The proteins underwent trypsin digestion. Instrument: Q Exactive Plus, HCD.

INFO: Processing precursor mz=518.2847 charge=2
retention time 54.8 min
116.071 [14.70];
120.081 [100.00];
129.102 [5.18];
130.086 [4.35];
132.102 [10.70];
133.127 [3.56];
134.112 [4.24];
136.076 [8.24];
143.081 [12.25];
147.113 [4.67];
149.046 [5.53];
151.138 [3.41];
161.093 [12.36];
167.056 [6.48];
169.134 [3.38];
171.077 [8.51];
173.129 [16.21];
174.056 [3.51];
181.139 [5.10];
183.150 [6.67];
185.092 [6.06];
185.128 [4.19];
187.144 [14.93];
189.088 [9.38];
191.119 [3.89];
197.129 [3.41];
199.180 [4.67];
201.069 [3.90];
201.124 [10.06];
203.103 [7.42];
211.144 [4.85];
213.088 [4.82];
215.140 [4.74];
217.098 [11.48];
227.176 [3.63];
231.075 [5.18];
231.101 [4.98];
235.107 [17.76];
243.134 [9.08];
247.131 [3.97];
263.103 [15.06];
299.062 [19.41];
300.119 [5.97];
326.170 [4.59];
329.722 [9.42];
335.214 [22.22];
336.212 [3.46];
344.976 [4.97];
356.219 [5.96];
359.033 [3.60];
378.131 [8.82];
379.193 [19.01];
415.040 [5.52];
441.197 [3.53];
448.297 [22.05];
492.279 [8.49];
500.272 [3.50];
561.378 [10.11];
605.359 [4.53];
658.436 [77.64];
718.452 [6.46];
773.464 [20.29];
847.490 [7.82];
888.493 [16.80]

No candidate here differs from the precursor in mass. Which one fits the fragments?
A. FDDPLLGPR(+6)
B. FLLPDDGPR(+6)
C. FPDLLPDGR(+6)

Select A (FDDPLLGPR(+6)). b and y ions that find a matching peak: 10 for A, 3 for B and 2 for C.

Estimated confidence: 99%
Ion assignments:
120.081: imm. F
181.139: y1
183.150: PL-CO internal
185.092: DP-CO internal
199.180: LL-CO internal
211.144: PL internal
213.088: DP internal
227.176: LL internal
235.107: a2
263.103: b2
326.170: DPL internal
329.722: y6^2+
335.214: y3
378.131: b3
441.197: DDPL internal
448.297: y4
561.378: y5
658.436: y6
773.464: y7
888.493: y8